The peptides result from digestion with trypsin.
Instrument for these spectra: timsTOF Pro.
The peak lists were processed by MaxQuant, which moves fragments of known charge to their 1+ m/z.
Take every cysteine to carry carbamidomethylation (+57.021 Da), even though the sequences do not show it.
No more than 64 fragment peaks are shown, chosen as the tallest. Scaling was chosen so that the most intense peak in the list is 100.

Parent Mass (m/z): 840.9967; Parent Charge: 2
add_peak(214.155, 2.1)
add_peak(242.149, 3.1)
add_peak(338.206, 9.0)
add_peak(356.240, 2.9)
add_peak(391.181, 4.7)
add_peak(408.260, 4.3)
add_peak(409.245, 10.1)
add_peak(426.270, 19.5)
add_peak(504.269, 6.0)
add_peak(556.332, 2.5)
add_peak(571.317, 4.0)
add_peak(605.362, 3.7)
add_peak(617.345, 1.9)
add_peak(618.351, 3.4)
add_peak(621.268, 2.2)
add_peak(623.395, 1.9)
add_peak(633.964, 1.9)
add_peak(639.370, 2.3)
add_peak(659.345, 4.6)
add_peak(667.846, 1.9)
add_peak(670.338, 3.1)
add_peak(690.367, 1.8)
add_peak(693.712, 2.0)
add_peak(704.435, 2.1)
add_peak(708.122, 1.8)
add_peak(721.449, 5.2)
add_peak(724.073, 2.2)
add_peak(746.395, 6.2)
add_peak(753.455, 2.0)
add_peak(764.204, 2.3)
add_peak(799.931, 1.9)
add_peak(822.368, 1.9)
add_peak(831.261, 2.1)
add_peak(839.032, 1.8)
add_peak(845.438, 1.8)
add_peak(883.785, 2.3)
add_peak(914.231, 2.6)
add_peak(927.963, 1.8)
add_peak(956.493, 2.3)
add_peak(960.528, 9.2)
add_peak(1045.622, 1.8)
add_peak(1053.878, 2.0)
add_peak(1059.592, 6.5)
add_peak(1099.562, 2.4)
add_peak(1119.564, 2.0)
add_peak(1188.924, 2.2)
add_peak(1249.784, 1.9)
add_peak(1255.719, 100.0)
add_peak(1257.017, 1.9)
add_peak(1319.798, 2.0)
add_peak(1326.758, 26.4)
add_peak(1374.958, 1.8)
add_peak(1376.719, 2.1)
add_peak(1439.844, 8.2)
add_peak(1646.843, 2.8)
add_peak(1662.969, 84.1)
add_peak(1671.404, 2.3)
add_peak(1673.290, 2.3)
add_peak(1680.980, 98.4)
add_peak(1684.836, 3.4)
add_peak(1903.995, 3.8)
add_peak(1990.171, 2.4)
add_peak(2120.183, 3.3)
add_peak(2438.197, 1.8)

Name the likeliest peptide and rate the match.
QLLAPVVK[+86.0368]EIIEDK - 0.90

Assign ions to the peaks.
214.155 = a2, 242.149 = b2, 338.206 = b3-NH3, 391.181 = y3, 408.260 = b4-H2O, 409.245 = b4-NH3, 426.270 = b4, 504.269 = y4, 556.332 = internal VK[+86.0368]EI, 571.317 = y9-NH3(2+), 605.362 = b6-NH3, 617.345 = y5, 639.370 = internal PVVK[+86.0368]E, 704.435 = b7-NH3, 721.449 = b7, 746.395 = y6, 960.528 = y7, 1059.592 = y8, 1255.719 = y10, 1326.758 = y11, 1439.844 = y12, 1680.980 = prec